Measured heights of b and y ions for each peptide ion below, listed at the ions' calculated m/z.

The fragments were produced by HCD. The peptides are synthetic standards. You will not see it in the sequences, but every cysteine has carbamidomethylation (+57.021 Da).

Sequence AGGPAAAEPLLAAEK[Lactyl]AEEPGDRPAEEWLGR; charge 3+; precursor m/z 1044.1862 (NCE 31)
* 129.066=468 [b2]
* 175.119=2447 [y1]
* 186.087=399 [b3]
* 232.140=517 [y2]
* 283.140=1854 [b4]
* 354.177=1291 [b5]
* 425.214=2680 [b6]
* 479.243=237 [y8++]
* 496.251=2002 [b7]
* 531.304=228 [y4]
* 625.294=1629 [b8]
* 660.346=190 [y5]
* 691.844=1653 [y12++]
* 710.378=380 [b15++]
* 835.431=163 [b10]
* 860.426=218 [y7]
* 948.515=784 [b11]
* 957.479=1250 [y8]
* 1019.552=85 [b12]
* 1056.503=698 [y18++]
* 1092.022=527 [y19++]
* 1113.580=148 [y9]
* 1148.564=693 [y20++]
* 1205.106=513 [y21++]
* 1253.632=9999 [y22++]
* 1300.627=182 [b26++]
* 1318.154=1040 [y23++]
* 1353.672=5297 [y24++]
* 1389.191=1119 [y25++]
* 1424.709=992 [y26++]
* 1478.720=474 [b29++]
* 1490.785=78 [b16]
* 1511.724=265 [y13]
* 1711.803=105 [y15]

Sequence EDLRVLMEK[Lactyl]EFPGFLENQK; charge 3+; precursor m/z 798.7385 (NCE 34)
* 147.113=3642 [y1]
* 245.077=1870 [b2]
* 389.214=2416 [y3]
* 466.745=3945 [y8++]
* 518.257=1671 [y4]
* 631.341=1242 [y5]
* 726.414=1908 [b6]
* 835.431=2871 [y7]
* 857.455=2445 [b7]
* 932.484=9999 [y8]
* 986.498=2881 [b8]
* 1186.614=1788 [b9]
* 1315.656=5312 [b10]
* 1462.725=1650 [b11]

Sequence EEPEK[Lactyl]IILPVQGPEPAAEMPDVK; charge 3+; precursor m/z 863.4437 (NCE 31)
* 147.113=2837 [y1]
* 246.181=3906 [y2]
* 259.092=2976 [b2]
* 343.156=752 [b5++]
* 395.194=381 [y7++]
* 458.261=7109 [y4]
* 479.239=4973 [y9++]
* 485.188=175 [b4]
* 512.782=144 [b8++]
* 561.308=638 [b9++]
* 589.301=2372 [y5]
* 592.287=3725 [y11++]
* 620.798=329 [y12++]
* 684.827=1279 [y13++]
* 685.304=4074 [b5]
* 718.344=976 [y6]
* 734.361=167 [y14++]
* 782.887=1634 [y15++]
* 789.381=2810 [y7]
* 798.388=6254 [b6]
* 839.429=2026 [y16++]
* 860.418=1540 [y8]
* 864.956=569 [b15++]
* 900.475=281 [b16++]
* 911.472=5283 [b7]
* 952.514=557 [y18++]
* 957.471=9999 [y9]
* 1024.556=1885 [b8]
* 1086.514=705 [y10]
* 1121.609=1178 [b9]
* 1183.566=3801 [y11]
* 1220.677=131 [b10]
* 1221.609=359 [b22++]
* 1240.588=3728 [y12]
* 1368.646=724 [y13]
* 1405.757=281 [b12]
* 1564.768=1180 [y15]

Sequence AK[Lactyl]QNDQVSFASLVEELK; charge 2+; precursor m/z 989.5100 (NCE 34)
* 147.113=3266 [y1]
* 260.197=3691 [y2]
* 272.160=9999 [b2]
* 389.239=1909 [y3]
* 400.219=2461 [b3]
* 514.262=517 [b4]
* 518.282=4658 [y4]
* 518.290=4658 [y9++]
* 617.350=3650 [y5]
* 629.289=1229 [b5]
* 730.435=2079 [y6]
* 757.348=604 [b6]
* 817.467=4794 [y7]
* 856.416=604 [b7]
* 888.504=2685 [y8]
* 1035.572=2876 [y9]
* 1122.604=9335 [y10]
* 1221.672=3991 [y11]
* 1349.731=936 [y12]
* 1464.758=1618 [y13]
* 1578.801=1254 [y14]

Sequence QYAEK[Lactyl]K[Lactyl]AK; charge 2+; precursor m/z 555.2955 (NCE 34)
* 147.113=2558 [y1]
* 218.150=2903 [y2]
* 292.129=699 [b2]
* 309.695=311 [y4++]
* 363.166=391 [b3]
* 374.216=258 [y5++]
* 409.735=917 [y6++]
* 418.266=5063 [y3]
* 491.266=128 [y7++]
* 492.209=121 [b4]
* 618.382=6284 [y4]
* 747.425=4946 [y5]
* 818.462=9999 [y6]
* 963.478=325 [b7]
* 981.525=1420 [y7]

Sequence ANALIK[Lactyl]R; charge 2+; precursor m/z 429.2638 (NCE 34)
* 175.119=3425 [y1]
* 186.087=5786 [b2]
* 257.124=2274 [b3]
* 301.205=146 [y4++]
* 370.208=123 [b4]
* 375.235=3125 [y2]
* 488.319=9999 [y3]
* 601.403=5239 [y4]
* 672.440=6288 [y5]
* 786.483=611 [y6]

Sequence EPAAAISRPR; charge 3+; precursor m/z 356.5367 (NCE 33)
* 175.119=1256 [y1]
* 214.640=104 [y3++]
* 227.103=61 [b2]
* 258.156=682 [y4++]
* 272.172=1808 [y2]
* 314.698=1738 [y5++]
* 350.217=5546 [y6++]
* 385.735=6850 [y7++]
* 421.254=9999 [y8++]
* 469.780=237 [y9++]
* 515.305=1874 [y4]
* 628.389=1021 [y5]
* 699.426=1020 [y6]
* 770.463=327 [y7]
* 841.500=76 [y8]